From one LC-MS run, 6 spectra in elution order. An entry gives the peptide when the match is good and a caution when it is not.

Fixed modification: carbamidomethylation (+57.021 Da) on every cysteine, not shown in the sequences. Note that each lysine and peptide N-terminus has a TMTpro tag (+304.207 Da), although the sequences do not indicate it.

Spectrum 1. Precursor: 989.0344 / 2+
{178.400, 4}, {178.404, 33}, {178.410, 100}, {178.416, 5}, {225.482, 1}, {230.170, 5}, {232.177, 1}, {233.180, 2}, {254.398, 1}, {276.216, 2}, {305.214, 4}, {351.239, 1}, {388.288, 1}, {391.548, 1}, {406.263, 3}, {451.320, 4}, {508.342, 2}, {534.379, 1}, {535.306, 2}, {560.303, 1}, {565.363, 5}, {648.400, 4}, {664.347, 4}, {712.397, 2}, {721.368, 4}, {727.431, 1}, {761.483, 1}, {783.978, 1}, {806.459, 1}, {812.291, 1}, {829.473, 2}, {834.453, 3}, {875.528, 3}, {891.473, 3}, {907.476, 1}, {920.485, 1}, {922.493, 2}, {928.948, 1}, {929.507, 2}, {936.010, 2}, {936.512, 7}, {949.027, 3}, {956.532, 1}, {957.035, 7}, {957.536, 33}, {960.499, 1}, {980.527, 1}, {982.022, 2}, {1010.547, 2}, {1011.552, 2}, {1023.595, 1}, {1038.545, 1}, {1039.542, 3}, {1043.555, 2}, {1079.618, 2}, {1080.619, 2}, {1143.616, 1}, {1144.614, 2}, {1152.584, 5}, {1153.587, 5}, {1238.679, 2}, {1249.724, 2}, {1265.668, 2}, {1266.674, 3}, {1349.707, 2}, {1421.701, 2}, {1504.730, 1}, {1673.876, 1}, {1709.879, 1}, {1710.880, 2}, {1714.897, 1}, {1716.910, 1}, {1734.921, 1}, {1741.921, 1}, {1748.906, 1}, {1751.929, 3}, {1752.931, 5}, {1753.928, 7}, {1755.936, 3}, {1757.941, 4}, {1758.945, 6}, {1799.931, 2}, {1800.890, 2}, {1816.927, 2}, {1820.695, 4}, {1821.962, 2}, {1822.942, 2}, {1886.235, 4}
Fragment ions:
- y1, 451.320
- y2, 508.342
- y3, 565.363
- y4, 712.397
- y8, 1143.616
- b1, 406.263
- b2, 535.306
- b3, 664.347
- b4, 721.368
- b5, 834.453
- b6, 891.473
- b7, 1038.545
- b8, 1152.584
- b9, 1265.668
- y4-CH4SO, 648.400
- y5-CH4SO, 761.483
- y6-CH4SO, 875.528
- y6-NH3, 922.493
- y8-CH4SO, 1079.618
- y10-CH4SO, 1249.724
- a5, 806.459
- a7, 1010.547
- precursor-CH4SO++, 957.035
- precursor-NH3++, 980.527
- cleaved tag, 305.214
- a7 isotope, 1011.552
- y8-CH4SO isotope, 1080.619
- y8 isotope, 1144.614
- b8 isotope, 1153.587
- b9 isotope, 1266.674
Top candidate: TEEGLGFNIM(ox)GGK [strong]
Monoisotopic mass: 1976.0534 Da | Precursor error: +0.4 ppm | Species: Homo sapiens

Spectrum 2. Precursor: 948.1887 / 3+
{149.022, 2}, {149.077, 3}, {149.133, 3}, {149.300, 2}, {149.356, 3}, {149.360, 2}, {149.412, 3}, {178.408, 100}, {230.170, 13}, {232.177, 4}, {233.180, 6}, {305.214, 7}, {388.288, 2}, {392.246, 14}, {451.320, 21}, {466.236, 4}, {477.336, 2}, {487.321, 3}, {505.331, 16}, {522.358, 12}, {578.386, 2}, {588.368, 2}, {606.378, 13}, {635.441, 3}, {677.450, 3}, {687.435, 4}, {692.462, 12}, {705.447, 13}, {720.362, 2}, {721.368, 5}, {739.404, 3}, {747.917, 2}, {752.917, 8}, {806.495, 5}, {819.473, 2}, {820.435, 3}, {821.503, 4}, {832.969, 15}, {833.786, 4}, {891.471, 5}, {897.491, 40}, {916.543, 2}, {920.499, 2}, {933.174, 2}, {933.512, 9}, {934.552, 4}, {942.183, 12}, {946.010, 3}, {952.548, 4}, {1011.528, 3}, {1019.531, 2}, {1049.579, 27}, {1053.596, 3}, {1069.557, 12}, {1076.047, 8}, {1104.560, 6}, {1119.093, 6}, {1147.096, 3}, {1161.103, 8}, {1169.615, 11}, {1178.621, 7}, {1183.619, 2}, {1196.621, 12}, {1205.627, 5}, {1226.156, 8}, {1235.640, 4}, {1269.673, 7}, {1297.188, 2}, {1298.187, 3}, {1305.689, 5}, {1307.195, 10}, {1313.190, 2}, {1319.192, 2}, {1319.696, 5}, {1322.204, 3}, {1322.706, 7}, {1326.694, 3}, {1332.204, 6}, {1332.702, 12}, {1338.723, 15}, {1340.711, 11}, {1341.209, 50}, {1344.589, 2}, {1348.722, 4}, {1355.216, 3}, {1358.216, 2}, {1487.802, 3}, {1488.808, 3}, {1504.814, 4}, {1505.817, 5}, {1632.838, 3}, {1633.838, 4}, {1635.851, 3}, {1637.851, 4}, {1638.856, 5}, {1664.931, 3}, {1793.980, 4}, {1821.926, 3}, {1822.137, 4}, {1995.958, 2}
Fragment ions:
- y1, 451.320
- y2, 522.358
- y3, 635.441
- y4, 692.462
- y5, 821.503
- y6, 952.548
- y7, 1053.596
- y10, 1338.723
- y11++, 747.917
- y13, 1664.931
- y13++, 832.969
- y14, 1793.980
- y14++, 897.491
- y17++, 1069.557
- y18++, 1119.093
- y19++, 1169.615
- y20++, 1226.156
- b1, 392.246
- b2, 505.331
- b3, 606.378
- b4, 705.447
- b5, 806.495
- b6, 934.552
- b7, 1049.579
- b8, 1178.621
- b9, 1235.640
- b10, 1348.722
- b11++, 752.917
- b15++, 946.010
- b16++, 1011.528
- b17++, 1076.047
- b18++, 1104.560
- b19++, 1161.103
- b20++, 1196.621
- y11-NH3++, 739.404
- b2-H2O, 487.321
- b3-H2O, 588.368
- b4-H2O, 687.435
- b6-H2O, 916.543
- b11-NH3, 1487.802
- a2, 477.336
- a3, 578.386
- a4, 677.450
- precursor-H2O+++, 942.183
- cleaved tag, 305.214
- b11-NH3 isotope, 1488.808
Top candidate: SITVTQDEGIRPSTTMEGLAK [very strong]
Monoisotopic mass: 2841.5403 Da | Precursor error: +1.4 ppm | Species: Homo sapiens

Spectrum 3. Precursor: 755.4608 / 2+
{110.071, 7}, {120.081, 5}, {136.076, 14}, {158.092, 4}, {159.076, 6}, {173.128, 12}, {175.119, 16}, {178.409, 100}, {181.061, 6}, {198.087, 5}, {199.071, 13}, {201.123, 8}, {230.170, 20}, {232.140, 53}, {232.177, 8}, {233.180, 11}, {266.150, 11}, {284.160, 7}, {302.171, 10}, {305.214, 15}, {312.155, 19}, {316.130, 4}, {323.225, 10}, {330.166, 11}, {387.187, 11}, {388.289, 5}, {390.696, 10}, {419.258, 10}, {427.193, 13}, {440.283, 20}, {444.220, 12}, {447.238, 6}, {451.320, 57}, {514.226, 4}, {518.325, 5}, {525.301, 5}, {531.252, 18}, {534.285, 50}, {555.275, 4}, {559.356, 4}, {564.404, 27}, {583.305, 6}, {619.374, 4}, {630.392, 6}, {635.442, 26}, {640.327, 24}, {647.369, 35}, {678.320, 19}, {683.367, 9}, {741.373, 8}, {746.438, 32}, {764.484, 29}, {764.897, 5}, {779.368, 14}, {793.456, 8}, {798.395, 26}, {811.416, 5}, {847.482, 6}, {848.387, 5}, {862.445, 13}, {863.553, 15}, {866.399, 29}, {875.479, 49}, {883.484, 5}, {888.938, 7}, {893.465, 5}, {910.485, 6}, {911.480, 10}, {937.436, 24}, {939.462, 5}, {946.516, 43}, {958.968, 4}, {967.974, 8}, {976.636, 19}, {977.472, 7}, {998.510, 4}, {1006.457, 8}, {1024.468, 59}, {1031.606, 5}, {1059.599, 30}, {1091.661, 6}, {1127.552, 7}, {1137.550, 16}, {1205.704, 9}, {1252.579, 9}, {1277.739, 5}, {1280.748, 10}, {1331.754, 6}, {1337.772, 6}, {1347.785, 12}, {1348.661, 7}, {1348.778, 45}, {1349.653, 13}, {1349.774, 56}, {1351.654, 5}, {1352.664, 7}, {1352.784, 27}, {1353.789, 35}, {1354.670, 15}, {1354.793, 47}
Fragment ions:
- y1, 451.320
- y2, 564.404
- y3, 635.442
- y4, 764.484
- y5, 863.553
- y6, 976.636
- y7, 1091.661
- b1, 419.258
- b2, 534.285
- b3, 647.369
- b4, 746.438
- b5, 875.479
- b6, 946.516
- b7, 1059.599
- a3, 619.374
- a5, 847.482
- a7, 1031.606
- cleaved tag, 305.214
Top candidate: NDLVEALK [very strong]
Monoisotopic mass: 1508.9059 Da | Precursor error: +0.7 ppm | Species: Homo sapiens

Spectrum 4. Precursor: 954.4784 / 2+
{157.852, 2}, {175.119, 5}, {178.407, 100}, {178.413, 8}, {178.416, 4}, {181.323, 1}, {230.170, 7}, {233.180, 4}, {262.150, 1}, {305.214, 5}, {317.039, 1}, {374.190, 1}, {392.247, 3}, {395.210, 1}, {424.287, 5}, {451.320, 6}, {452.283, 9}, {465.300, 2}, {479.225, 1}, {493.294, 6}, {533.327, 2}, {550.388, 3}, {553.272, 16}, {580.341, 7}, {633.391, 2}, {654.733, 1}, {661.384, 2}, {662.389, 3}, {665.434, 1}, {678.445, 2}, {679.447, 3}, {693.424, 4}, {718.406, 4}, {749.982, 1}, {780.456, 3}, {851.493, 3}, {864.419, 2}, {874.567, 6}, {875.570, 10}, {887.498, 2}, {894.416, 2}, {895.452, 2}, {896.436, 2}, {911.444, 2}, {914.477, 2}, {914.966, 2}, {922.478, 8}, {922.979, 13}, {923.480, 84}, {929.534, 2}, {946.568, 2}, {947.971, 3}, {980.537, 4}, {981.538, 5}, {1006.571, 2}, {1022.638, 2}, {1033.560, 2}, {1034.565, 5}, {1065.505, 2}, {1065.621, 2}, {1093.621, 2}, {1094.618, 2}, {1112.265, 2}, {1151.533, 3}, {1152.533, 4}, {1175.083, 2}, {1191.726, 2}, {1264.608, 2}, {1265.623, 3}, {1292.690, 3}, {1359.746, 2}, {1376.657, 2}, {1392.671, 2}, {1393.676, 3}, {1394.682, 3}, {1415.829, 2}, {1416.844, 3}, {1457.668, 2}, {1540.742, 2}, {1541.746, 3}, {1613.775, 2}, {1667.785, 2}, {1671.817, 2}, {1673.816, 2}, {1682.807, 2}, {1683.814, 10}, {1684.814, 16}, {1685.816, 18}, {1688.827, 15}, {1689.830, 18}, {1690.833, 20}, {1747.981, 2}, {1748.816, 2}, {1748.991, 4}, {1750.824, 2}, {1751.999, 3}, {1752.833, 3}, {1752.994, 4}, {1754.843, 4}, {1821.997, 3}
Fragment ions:
- y1, 175.119
- y2, 262.150
- y4, 553.272
- b1, 452.283
- b2, 580.341
- b3, 693.424
- b4, 780.456
- b5, 851.493
- b6, 980.537
- b7, 1093.621
- y7-CH4SO, 864.419
- y10-CH4SO, 1151.533
- y11-CH4SO, 1264.608
- y12-CH4SO, 1392.671
- a1, 424.287
- a3, 665.434
- a7, 1065.621
- precursor-CH4SO++, 922.478
- cleaved tag, 305.214
- precursor-CH4SO++ isotope, 922.979
- b7 isotope, 1094.618
- y10-CH4SO isotope, 1152.533
- y12-CH4SO isotope, 1393.676
- y12-CH4SO 2nd isotope, 1394.682
Top candidate: FQLSAEIM(ox)DYQSR [strong]
Monoisotopic mass: 1906.9420 Da | Precursor error: +0.2 ppm | Species: Homo sapiens

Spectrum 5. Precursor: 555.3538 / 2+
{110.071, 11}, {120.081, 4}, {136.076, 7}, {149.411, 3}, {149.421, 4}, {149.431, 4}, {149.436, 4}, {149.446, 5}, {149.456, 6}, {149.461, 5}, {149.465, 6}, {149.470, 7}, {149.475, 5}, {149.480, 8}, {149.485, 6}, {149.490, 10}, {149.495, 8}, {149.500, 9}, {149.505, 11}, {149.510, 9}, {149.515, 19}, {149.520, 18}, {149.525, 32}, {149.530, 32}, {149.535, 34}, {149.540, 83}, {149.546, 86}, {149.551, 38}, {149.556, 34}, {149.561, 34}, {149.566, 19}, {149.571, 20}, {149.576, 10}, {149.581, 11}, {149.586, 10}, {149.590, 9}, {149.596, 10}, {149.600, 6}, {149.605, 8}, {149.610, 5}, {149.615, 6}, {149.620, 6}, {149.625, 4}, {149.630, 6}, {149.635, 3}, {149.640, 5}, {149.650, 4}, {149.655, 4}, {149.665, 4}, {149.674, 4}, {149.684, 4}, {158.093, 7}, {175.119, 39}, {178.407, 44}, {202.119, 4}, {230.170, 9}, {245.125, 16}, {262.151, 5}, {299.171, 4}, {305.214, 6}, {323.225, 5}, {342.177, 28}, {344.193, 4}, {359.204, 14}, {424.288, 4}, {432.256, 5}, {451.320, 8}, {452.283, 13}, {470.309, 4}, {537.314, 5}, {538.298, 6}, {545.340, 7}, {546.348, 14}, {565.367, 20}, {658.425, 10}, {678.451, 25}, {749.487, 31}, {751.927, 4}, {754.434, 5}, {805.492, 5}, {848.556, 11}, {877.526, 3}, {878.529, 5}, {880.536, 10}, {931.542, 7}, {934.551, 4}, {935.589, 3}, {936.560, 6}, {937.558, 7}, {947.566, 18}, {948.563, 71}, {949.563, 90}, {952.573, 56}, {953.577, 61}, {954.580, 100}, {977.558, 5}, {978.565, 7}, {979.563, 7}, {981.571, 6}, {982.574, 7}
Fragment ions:
- y1, 175.119
- y2, 262.151
- y4, 432.256
- y5, 545.340
- y6, 658.425
- b1, 452.283
- b2, 565.367
- b3, 678.451
- b4, 749.487
- b5, 848.556
- b6, 935.589
- y1-NH3, 158.093
- y2-NH3, 245.125
- y3-NH3, 344.193
- a1, 424.288
- precursor-H2O++, 546.348
- imm. F, 120.081
- cleaved tag, 305.214
Top candidate: FLLAVSR [moderate]; or FILAVSR [very weak]
These differ only by I and L, which have the same mass.

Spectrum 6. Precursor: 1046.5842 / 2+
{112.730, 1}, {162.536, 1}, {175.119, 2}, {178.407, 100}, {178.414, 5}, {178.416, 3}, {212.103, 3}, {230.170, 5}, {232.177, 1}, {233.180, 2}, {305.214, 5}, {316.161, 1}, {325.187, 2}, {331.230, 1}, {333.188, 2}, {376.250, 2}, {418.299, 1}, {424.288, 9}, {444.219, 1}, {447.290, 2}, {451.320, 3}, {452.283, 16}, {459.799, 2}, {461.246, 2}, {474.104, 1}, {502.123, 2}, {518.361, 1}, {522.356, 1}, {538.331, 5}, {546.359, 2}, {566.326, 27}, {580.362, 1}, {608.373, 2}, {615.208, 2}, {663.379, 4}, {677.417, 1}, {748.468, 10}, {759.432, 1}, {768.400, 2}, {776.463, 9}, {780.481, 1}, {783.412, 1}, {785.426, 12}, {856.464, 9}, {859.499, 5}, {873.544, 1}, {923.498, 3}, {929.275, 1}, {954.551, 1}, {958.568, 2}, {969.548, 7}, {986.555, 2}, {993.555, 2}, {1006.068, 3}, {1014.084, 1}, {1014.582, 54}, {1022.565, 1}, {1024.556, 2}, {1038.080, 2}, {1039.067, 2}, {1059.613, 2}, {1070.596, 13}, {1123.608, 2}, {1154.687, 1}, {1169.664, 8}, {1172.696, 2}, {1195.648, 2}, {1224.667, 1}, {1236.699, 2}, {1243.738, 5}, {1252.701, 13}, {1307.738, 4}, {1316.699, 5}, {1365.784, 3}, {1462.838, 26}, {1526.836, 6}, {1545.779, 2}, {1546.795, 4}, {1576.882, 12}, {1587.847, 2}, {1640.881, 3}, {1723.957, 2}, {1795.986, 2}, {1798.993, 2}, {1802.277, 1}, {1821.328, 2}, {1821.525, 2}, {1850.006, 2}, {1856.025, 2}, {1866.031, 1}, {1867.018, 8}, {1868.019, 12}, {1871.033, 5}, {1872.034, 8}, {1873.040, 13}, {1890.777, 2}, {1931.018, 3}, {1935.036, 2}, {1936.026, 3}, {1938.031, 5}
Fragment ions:
- y1, 175.119
- y3, 333.188
- y4, 461.246
- y7, 785.426
- y8, 856.464
- y9, 969.548
- y10, 1070.596
- y11, 1169.664
- y12, 1316.699
- y14, 1526.836
- y15, 1640.881
- b1, 452.283
- b2, 566.326
- b3, 663.379
- b4, 776.463
- b5, 923.498
- b6, 1022.565
- b7, 1123.608
- b8, 1236.699
- b9, 1307.738
- y3-NH3, 316.161
- y4-NH3, 444.219
- y7-NH3, 768.400
- y12-CH4SO, 1252.701
- y13-CH4SO, 1365.784
- y14-CH4SO, 1462.838
- y15-CH4SO, 1576.882
- b4-NH3, 759.432
- b5-CH4SO, 859.499
- b6-CH4SO, 958.568
- b7-CH4SO, 1059.613
- b8-CH4SO, 1172.696
- b9-CH4SO, 1243.738
- a1, 424.288
- a2, 538.331
- a4, 748.468
- precursor-CH4SO++, 1014.582
- internal-NPI, 325.187
- cleaved tag, 305.214
Top candidate: FNPIM(ox)VTLAPNIQTGR [very strong]
Monoisotopic mass: 2091.1471 Da | Precursor error: +3.2 ppm | Species: Homo sapiens

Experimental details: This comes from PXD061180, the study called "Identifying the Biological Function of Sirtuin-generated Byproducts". The sample comes from Homo sapiens. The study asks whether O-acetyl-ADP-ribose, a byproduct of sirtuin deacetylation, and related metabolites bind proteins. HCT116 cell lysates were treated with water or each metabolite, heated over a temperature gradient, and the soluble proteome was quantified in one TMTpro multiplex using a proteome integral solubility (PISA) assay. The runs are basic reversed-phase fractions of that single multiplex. The sample: strain: HCT116; material: cell lysate; extract: soluble fraction after 48-58 °C heat gradient; multiplexed treatments: water control, O-acetyl-ADP-ribose, ADP-ribose, nicotinamide, NAD, AMP (1 mM each). Proteolysis was carried out with trypsin. MS/MS on Orbitrap Fusion Lumos, fragmentation by HCD.